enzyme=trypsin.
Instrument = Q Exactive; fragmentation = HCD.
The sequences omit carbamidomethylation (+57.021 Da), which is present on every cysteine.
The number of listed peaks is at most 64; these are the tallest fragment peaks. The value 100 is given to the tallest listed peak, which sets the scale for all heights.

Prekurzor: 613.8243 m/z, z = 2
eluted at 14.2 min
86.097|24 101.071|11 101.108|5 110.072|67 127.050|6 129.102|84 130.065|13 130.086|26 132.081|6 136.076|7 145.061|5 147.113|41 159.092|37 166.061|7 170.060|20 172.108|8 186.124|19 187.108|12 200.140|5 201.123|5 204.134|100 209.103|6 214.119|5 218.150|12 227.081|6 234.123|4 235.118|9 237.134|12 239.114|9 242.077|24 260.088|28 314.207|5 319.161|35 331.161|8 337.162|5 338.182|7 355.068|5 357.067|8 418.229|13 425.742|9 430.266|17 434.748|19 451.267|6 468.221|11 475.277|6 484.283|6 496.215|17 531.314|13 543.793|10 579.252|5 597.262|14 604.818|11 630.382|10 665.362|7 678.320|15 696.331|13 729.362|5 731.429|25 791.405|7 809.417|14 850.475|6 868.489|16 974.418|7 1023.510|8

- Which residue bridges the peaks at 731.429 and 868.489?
  Delta = 137.060; match: histidine (H) (residue mass 137.059).

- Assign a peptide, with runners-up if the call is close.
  {"GSDVHTVIVDGK": "99%"}

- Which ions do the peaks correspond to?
  204.134,y2
129.102,y1-H2O
110.072,immonium H
147.113,y1
319.161,y3
260.088,b3
130.086,y1-NH3
731.429,y7
86.097,immonium L/I
242.077,b3-H2O
186.124,y2-H2O
434.748,y8^2
496.215,b5
868.489,y8
678.320,b7-H2O
809.417,b8
597.262,b6
696.331,b7
418.229,y4
531.314,y5
237.134,internal VH
187.108,y2-NH3
468.221,a5
604.818,precursor-H2O^2
630.382,y6
425.742,y8-H2O^2
239.114,internal HT
1023.510,b10
791.405,b8-H2O
338.182,internal VHT
850.475,y8-H2O
127.050,b2-H2O
475.277,y9-H2O^2
451.267,internal HTVI
484.283,y9^2
101.108,immonium K
579.252,b6-H2O
314.207,internal TVI
201.123,internal TV
145.061,b2